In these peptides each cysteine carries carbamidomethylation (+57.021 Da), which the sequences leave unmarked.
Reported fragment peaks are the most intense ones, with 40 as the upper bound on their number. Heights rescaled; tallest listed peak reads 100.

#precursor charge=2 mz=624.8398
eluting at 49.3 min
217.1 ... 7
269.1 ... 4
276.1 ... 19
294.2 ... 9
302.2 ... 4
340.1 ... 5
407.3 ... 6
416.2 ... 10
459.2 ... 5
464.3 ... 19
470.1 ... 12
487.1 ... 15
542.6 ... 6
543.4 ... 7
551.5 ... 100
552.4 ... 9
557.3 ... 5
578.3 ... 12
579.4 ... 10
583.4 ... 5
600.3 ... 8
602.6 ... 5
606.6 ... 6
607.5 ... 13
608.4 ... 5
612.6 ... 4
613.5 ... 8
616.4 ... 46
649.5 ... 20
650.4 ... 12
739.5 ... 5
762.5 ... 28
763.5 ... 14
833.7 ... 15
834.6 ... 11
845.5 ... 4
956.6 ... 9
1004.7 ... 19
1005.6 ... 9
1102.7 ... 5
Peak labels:
y2 294.2
y3 407.3
y4 464.3
y5 578.3
y6 649.5
y7 762.5
y8 833.7
y10 1004.7
y11++ 551.5
b3 302.2
b4 416.2
b5 487.1
b6 600.3
b11 1102.7
y2-H2O 276.1
b5-NH3 470.1
b6-NH3 583.4
a2 217.1
a5 459.2
y7 iso1 763.5
y10 iso1 1005.6
Call: FPGNALANGLFK - 99%
Modifications: none; Bonds covered: 11 of 11; Source protein: Uncharacterized protein (Tb03.27F10.650, Q57WW5); Protein positions: 58-69; Species: Trypanosoma brucei; Order taken from the database: none

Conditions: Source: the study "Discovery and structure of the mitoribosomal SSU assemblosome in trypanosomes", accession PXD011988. Material from Trypanosoma brucei brucei TREU927 was analysed. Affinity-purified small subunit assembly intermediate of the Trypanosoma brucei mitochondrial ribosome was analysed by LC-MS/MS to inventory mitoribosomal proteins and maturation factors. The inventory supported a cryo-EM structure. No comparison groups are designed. The sample: strain: TREU927; material: affinity-purified mitoribosomal small subunit assembly intermediate. Protease used: trypsin. The data come from LTQ Orbitrap Elite. Fragment tolerance: 0.5 m/z.